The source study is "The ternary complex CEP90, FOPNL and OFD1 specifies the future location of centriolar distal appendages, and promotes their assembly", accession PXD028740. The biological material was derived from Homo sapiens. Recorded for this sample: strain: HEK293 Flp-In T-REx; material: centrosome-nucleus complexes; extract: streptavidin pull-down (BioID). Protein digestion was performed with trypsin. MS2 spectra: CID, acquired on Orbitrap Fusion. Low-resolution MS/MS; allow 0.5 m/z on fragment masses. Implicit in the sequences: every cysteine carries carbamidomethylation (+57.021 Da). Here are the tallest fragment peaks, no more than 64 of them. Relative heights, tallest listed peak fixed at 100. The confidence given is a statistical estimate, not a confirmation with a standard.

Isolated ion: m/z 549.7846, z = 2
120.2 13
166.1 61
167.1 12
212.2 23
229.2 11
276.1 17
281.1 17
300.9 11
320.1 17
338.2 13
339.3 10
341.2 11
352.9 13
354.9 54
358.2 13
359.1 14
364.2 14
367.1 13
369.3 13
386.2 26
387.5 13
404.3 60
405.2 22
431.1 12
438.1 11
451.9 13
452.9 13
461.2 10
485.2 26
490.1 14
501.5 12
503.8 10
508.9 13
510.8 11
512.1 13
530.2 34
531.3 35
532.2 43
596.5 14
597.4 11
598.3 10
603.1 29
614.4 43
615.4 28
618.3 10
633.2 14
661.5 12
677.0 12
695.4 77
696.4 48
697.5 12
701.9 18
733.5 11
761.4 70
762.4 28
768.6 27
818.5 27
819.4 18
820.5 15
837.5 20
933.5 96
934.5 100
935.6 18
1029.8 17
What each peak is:
166.1	y1 +F
281.1	y2 +D
338.2	y3 +G
485.2	y4 +F
598.3	y5 +L
695.4	y6 +P
276.1	b2 +KF
404.3	b3 +Q
614.4	b5 +PL
761.4	b6 +F
818.5	b7 +G
933.5	b8 +D
386.2	b3-H2O
120.2	imm(F)
405.2	b3 isotope
762.4	b6 isotope
819.4	b7 isotope
Suggested sequence: KFQPLFGDF
Confidence: 0.99
Other candidates: nothing close
Elemental formula: C55H75N11O13
Cleavages seen: 7 of 8
From protein: Ribosome biogenesis regulatory protein homolog (RRS1, Q15050)
Location: 253-261
Protein's organism: Homo sapiens
Cleavage: one end was not made by the enzyme